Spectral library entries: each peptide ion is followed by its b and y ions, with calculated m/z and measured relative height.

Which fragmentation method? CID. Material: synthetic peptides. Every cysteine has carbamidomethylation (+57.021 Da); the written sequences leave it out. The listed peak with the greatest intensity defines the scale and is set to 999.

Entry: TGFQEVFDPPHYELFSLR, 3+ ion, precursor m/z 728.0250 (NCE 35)
288.203 19 <y2>
306.145 21 <b3>
318.197 1 <y5++>
375.235 6 <y3>
434.203 19 <b4>
464.250 4 <y7++>
522.303 16 <y4>
532.780 35 <y8++>
563.246 43 <b5>
581.306 27 <y9++>
628.291 18 <b11++>
629.833 999 <y10++>
635.388 20 <y5>
662.314 76 <b6>
687.346 93 <y11++>
709.822 44 <b12++>
760.880 234 <y12++>
764.430 8 <y6>
774.344 5 <b13++>
809.383 23 <b7>
810.414 241 <y13++>
830.886 5 <b14++>
874.936 232 <y14++>
904.420 7 <b15++>
924.410 141 <b8>
927.493 29 <y7>
938.965 108 <y15++>
947.936 5 <b16++>
1004.478 6 <b17++>
1012.499 28 <y16++>
1021.463 1 <b9>
1041.010 40 <y17++>
1064.552 5 <y8>
1118.515 1 <b10>
1161.605 7 <y9>
1255.574 1 <b11>
1258.658 15 <y10>
1373.685 2 <y11>
1418.638 1 <b12>
1520.753 1 <y12>
1547.680 1 <b13>

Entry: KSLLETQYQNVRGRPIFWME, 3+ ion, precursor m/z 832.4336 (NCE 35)
279.101 2 <y2>
329.218 1 <b3>
442.302 28 <b4>
465.180 4 <y3>
482.261 3 <b8++>
518.258 1 <y8++>
546.290 5 <b9++>
571.345 24 <b5>
596.308 10 <y9++>
603.312 8 <b10++>
612.249 8 <y4>
645.842 3 <y10++>
652.846 12 <b11++>
672.393 24 <b6>
725.333 15 <y5>
730.896 11 <b12++>
759.407 84 <b13++>
766.893 48 <y12++>
800.451 40 <b7>
822.385 30 <y6>
837.458 3 <b14++>
848.425 84 <y13++>
942.526 13 <b16++>
962.978 406 <y15++>
963.515 406 <b8>
978.487 8 <y7>
1016.060 10 <b17++>
1027.499 500 <y16++>
1035.508 22 <y8>
1084.041 331 <y17++>
1091.573 19 <b9>
1109.100 68 <b18++>
1174.620 85 <b19++>
1184.099 999 <y19++>
1191.609 9 <y9>
1205.616 9 <b10>
1290.678 4 <y10>
1304.684 7 <b11>
1404.720 3 <y11>
1673.908 1 <b14>

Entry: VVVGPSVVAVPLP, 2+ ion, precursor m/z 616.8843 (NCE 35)
199.144 11 <b2>
229.155 42 <y2>
298.213 17 <b3>
326.207 506 <y3>
355.234 18 <b4>
425.276 78 <y4>
452.287 12 <b5>
496.313 58 <y5>
539.319 51 <b6>
595.381 885 <y6>
638.387 736 <b7>
694.450 21 <y7>
737.456 88 <b8>
781.482 7 <y8>
808.493 102 <b9>
878.535 26 <y9>
907.561 999 <b10>
935.556 44 <y10>
1004.614 86 <b11>
1034.625 19 <y11>
1117.698 668 <b12>

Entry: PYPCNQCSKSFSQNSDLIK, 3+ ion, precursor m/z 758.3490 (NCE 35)
260.197 3 <y2>
261.123 35 <b2>
288.174 1 <y5++>
345.195 1 <y6++>
373.281 12 <y3>
409.224 1 <y7++>
452.740 2 <y8++>
488.308 5 <y4>
518.207 5 <b4>
526.275 3 <y9++>
568.237 2 <b9++>
569.791 2 <y10++>
575.340 4 <y5>
632.250 4 <b5>
633.838 5 <y11++>
677.354 4 <y12++>
685.287 8 <b11++>
689.383 9 <y6>
792.832 2 <b13++>
817.441 6 <y7>
821.399 13 <y14++>
849.854 2 <b14++>
878.420 22 <y15++>
904.473 26 <y8>
920.339 9 <b7>
950.883 31 <b16++>
1007.371 999 <b8>
1007.425 999 <b17++>
1051.542 14 <y9>
1063.967 12 <b18++>
1088.494 16 <y18++>
1135.466 5 <b9>
1138.574 18 <y10>
1266.669 1 <y11>
1353.701 1 <y12>
1369.566 1 <b11>
1513.732 1 <y13>
1641.790 2 <y14>
1698.700 1 <b14>
1755.833 1 <y15>
1915.864 1 <y16>

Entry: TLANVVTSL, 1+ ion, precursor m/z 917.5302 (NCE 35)
286.176 8 <b3>
320.182 16 <y3>
400.219 54 <b4>
419.250 56 <y4>
499.287 568 <b5>
518.318 72 <y5>
598.356 999 <b6>
632.361 83 <y6>
699.404 580 <b7>
703.398 176 <y7>
786.436 880 <b8>
816.483 1 <y8>

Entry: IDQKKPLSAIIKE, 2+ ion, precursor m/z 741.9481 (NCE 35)
229.118 22 <b2>
276.155 168 <y2>
357.177 117 <b3>
387.242 4 <y7++>
389.239 110 <y3>
412.255 3 <b7++>
485.272 80 <b4>
491.290 40 <b9++>
502.324 46 <y4>
547.832 175 <b10++>
563.863 21 <y10++>
573.361 45 <y5>
604.374 399 <b11++>
613.367 205 <b5>
627.893 606 <y11++>
660.393 101 <y6>
668.422 999 <b12++>
685.406 159 <y12++>
710.420 52 <b6>
773.477 29 <y7>
823.504 65 <b7>
870.529 800 <y8>
910.536 54 <b8>
981.573 112 <b9>
998.624 415 <y9>
1094.657 452 <b10>
1126.719 103 <y10>
1207.741 581 <b11>
1254.778 8 <y11>
1335.836 8 <b12>

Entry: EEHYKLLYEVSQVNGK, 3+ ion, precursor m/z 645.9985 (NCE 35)
204.134 34 <y2>
209.126 6 <y4++>
259.092 17 <b2>
273.156 9 <y5++>
280.111 2 <b4++>
316.672 18 <y6++>
318.177 113 <y3>
344.158 12 <b5++>
366.206 38 <y7++>
396.151 58 <b3>
417.246 182 <y4>
457.243 66 <b7++>
512.259 114 <y9++>
538.774 114 <b8++>
545.304 215 <y5>
559.215 49 <b4>
568.801 36 <y10++>
603.295 262 <b9++>
625.343 71 <y11++>
632.336 999 <y6>
652.830 77 <b10++>
687.310 185 <b5>
689.390 150 <y12++>
696.346 67 <b11++>
731.405 623 <y7>
760.375 90 <b12++>
770.922 194 <y13++>
800.394 133 <b6>
809.909 72 <b13++>
839.452 190 <y14++>
860.447 382 <y8>
866.931 74 <b14++>
895.441 192 <b15++>
913.478 89 <b7>
1023.511 210 <y9>
1076.541 40 <b8>
1136.595 17 <y10>
1205.584 26 <b9>
1249.679 12 <y11>
1304.652 10 <b10>
1377.774 1 <y12>
1391.684 1 <b11>

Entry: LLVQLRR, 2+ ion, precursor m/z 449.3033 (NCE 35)
175.119 719 <y1>
227.175 616 <b2>
286.685 72 <y4++>
326.244 81 <b3>
331.220 76 <y2>
336.219 473 <y5++>
362.247 9 <b6++>
392.761 294 <y6++>
444.304 65 <y3>
454.302 37 <b4>
567.386 34 <b5>
572.363 218 <y4>
671.431 227 <y5>
723.488 999 <b6>
784.515 22 <y6>

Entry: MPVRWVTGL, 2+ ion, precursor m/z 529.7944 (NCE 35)
189.123 118 <y2>
229.101 28 <b2>
290.171 268 <y3>
328.169 97 <b3>
335.678 4 <b5++>
366.214 1 <y6++>
385.213 43 <b6++>
389.239 31 <y4>
415.748 15 <y7++>
435.736 243 <b7++>
464.247 999 <b8++>
464.274 999 <y8++>
484.270 106 <b4>
575.319 48 <y5>
670.349 55 <b5>
731.420 145 <y6>
769.418 668 <b6>
830.488 164 <y7>
870.465 297 <b7>
927.487 416 <b8>
927.541 416 <y8>

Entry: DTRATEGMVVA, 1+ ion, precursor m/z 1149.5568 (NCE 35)
373.183 6 <b3>
419.232 1 <y4>
444.220 4 <b4>
476.254 1 <y5>
545.268 9 <b5>
605.296 2 <y6>
674.310 66 <b6>
706.344 12 <y7>
731.332 9 <b7>
777.381 1 <y8>
862.372 14 <b8>
933.482 31 <y9>
961.441 31 <b9>
1034.530 999 <y10>
1060.509 311 <b10>

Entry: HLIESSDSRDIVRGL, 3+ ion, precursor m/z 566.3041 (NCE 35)
182.621 1 <b3++>
189.123 1 <y2>
247.142 4 <b4++>
251.150 122 <b2>
279.192 1 <y5++>
334.174 1 <b6++>
345.224 4 <y3>
364.234 30 <b3>
414.756 3 <y7++>
435.204 6 <b8++>
444.293 18 <y4>
458.272 784 <y8++>
493.277 24 <b4>
513.254 10 <b9++>
557.377 53 <y5>
559.302 11 <y10++>
570.768 1 <b10++>
580.309 4 <b5>
602.818 100 <y11++>
627.310 10 <b11++>
667.339 118 <y12++>
667.341 118 <b6>
672.404 17 <y6>
676.844 5 <b12++>
723.881 999 <y13++>
780.423 379 <y14++>
782.368 248 <b7>
783.405 110 <b14++>
828.505 1 <y7>
869.400 2 <b8>
915.537 3 <y8>
1030.564 1 <y9>
1117.596 1 <y10>
1140.528 1 <b10>
1204.628 1 <y11>
1333.671 1 <y12>